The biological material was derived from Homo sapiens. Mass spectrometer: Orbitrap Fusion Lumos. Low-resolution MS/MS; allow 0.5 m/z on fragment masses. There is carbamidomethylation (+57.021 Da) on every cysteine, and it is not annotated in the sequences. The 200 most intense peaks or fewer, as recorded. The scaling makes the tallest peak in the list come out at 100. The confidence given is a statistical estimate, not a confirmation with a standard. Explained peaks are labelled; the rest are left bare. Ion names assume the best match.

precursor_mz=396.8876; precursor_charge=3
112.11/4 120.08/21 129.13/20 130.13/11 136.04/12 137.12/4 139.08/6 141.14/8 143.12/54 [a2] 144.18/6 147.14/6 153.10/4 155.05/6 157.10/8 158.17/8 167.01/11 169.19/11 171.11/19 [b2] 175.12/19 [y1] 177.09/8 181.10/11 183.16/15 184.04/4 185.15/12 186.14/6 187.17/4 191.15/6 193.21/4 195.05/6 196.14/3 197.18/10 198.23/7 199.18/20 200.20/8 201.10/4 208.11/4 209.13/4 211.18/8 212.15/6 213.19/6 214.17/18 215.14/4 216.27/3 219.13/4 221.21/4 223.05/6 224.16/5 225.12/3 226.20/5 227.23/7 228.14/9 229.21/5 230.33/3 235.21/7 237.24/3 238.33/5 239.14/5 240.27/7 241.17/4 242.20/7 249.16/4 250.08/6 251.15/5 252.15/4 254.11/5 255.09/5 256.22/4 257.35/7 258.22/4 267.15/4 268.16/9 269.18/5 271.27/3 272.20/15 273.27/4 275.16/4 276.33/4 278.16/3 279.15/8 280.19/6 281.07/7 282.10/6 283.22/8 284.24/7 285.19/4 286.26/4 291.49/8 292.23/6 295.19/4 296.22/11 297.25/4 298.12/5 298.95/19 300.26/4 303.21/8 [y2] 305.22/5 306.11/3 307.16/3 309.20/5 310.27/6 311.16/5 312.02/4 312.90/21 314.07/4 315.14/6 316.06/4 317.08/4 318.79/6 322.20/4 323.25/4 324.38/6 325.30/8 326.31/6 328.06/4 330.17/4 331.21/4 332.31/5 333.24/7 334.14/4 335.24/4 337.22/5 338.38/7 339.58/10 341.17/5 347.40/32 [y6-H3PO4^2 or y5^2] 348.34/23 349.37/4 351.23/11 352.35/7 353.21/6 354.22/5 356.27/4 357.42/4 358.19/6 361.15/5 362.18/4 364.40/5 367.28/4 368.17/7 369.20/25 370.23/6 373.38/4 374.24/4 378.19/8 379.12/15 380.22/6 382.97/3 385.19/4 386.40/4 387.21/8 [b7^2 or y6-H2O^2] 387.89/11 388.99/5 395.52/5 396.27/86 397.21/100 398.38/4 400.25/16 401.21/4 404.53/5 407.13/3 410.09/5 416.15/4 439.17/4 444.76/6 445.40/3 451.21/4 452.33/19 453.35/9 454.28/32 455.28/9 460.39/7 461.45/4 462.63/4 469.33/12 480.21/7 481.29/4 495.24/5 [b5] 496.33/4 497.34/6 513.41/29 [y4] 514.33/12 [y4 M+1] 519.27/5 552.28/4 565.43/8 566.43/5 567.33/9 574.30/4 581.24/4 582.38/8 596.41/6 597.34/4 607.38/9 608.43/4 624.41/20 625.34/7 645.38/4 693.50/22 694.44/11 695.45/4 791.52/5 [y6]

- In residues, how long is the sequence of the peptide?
  The peptide is 10 residues long.

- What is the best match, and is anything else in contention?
  AVLNPT(+79.97)PIKR [0.99]

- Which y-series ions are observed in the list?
  y1, y2, y4 and y6.

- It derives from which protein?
  Rho-related GTP-binding protein RhoG (RHOG, P84095), residues 175 to 184.